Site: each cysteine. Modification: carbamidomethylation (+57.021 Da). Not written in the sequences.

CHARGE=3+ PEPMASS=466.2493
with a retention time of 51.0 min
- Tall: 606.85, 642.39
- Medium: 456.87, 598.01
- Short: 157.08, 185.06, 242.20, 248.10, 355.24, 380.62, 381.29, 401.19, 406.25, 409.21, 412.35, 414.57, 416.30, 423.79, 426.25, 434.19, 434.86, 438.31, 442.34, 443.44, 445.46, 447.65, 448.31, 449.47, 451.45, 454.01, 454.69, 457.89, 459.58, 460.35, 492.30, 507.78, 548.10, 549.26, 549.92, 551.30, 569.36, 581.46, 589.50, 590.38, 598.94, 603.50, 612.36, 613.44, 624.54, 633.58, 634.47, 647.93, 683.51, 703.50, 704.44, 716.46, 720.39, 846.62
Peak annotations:
355.24  y3 +ISK[Label:13C(6)15N(2)]
569.36  y5 +TL
492.30  y8^2+ +HYN
549.92  y9^2+ +D
606.85  y10^2+ +N
642.39  y11^2+ +A
185.06  b2 +LA
598.01  y10-H2O^2+
633.58  y11-H2O^2+
157.08  a2
Peptide candidates:
#1 LANDHYNTLISK[Label:13C(6)15N(2)]: 0.99
PTMs: a heavy SILAC label on K12
Molecular formula: C55[13C]6H97N15[15N]2O20
Monoisotopic mass: 1395.7238 Da
Error: +1.6 ppm
Matched intensity: 67%
Measured neutral mass: 1395.726 Da
Order not fixed by the main ion series: H5-N7, T8-L9, I10-K12

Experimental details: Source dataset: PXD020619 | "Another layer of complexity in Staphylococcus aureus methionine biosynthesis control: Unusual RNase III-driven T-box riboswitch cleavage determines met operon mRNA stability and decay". This sample is of Staphylococcus aureus subsp. aureus str. Newman origin. Peptides were generated by digestion with trypsin. MS/MS fragmentation: CID. Fragment masses are of low resolution, good to about 0.5 m/z.